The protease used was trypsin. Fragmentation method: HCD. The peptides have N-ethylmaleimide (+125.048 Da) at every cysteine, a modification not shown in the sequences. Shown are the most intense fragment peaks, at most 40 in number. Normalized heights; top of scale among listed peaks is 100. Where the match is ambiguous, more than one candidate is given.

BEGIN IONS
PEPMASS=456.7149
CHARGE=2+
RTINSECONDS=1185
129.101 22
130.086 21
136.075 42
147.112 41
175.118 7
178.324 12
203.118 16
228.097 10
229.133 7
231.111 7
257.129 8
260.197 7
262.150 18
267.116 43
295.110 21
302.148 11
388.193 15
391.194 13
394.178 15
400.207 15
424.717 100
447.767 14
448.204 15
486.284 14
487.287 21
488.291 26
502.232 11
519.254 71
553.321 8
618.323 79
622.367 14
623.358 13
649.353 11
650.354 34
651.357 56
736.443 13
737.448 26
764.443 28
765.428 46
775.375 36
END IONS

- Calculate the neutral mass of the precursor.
  First m/z − 1.00728, then × 2: 911.415 Da.

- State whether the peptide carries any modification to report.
  Yes, the peptide is modified: oxidation on M1.

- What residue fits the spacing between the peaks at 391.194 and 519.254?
  Observed difference: 128.060. Matching residue: glutamine (Q). Residue mass: 128.059.

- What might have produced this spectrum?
  M[Oxidation]FVQESR [confident]

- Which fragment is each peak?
  - y1+, 175.118
- y2+, 262.150
- y3+, 391.194
- y4+, 519.254
- y5+, 618.323
- b2+, 295.110
- b3+, 394.178
- b2-CH4SO+, 231.111
- a2+, 267.116
- precursor-CH4SO++, 424.717
- precursor-NH3++, 448.204

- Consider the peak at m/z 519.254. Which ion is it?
  The ion y4+ gives the peak at m/z 519.254; it corresponds to the last 4 residues (QESR), charge 1+.

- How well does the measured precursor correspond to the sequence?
  The theoretical value, m/z 456.7158, yields a relative error of -2.0 ppm.

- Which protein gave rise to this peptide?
  RHTO0S03e09648g1_1 (RHTO0S_03e09648g, A0A061ALP9, Rhodotorula toruloides), residues 66 to 72; the same sequence is also encoded elsewhere (other genes: 2).